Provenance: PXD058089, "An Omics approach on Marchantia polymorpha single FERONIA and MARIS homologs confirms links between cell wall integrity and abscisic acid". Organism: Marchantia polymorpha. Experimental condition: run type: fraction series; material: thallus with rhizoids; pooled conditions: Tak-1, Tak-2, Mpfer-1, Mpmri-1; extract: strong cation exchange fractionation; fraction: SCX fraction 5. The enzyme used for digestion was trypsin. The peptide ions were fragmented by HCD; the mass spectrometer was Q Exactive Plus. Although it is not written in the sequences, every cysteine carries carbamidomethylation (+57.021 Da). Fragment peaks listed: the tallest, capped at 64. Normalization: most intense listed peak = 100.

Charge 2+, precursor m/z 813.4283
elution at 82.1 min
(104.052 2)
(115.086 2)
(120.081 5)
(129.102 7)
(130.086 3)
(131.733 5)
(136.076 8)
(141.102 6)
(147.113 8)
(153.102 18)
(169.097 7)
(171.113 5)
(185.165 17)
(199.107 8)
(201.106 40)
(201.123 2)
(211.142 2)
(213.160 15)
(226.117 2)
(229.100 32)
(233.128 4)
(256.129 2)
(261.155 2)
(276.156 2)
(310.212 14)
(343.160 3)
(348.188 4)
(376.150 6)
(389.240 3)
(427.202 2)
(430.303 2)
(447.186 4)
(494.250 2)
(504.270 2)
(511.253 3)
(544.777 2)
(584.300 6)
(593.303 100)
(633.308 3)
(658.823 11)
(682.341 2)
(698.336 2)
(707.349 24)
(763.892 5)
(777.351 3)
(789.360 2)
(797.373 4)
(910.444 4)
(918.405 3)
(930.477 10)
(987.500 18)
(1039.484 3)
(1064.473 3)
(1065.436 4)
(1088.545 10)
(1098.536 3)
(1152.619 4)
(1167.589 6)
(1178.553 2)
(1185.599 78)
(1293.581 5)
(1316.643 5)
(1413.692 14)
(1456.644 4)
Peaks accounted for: y11^2 = 593.303, y11 = 1185.599, int PM-28 = 201.106, int PM = 229.100, y13^2 = 707.349, y9 = 987.500, a2 = 185.165, b2 = 213.160, y13 = 1413.692, b3 = 310.212, y12^2 = 658.823, y10 = 1088.545, y8 = 930.477, y1 = 147.113, int PT = 199.107, y1-18 = 129.102, y11-18^2 = 584.300, y11-18 = 1167.589, int PT-28 = 171.113, y12 = 1316.643, y14^2 = 763.892, int TGPS = 343.160, y1-17 = 130.086, y5 = 633.308, y3 = 389.240, y2 = 276.156, int PTG = 256.129, y4 = 504.270, int SL = 201.123, y9^2 = 494.250, immonium M = 104.052, int PMPT = 427.202, y10^2 = 544.777, int LP = 211.142
Match: VLPMPTGPSLEDIEK [confident, 99%]
Chemical formula: C72H120N16O24S; Precursor mass error: +2.4 ppm; Bonds covered: 12 of 14; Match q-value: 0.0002; Protein: Uncharacterized protein (AXG93_3556s1030, A0A176WJB8); Position in protein: 714-728; Protein's organism: Marchantia polymorpha; Observed mass: 1624.842 Da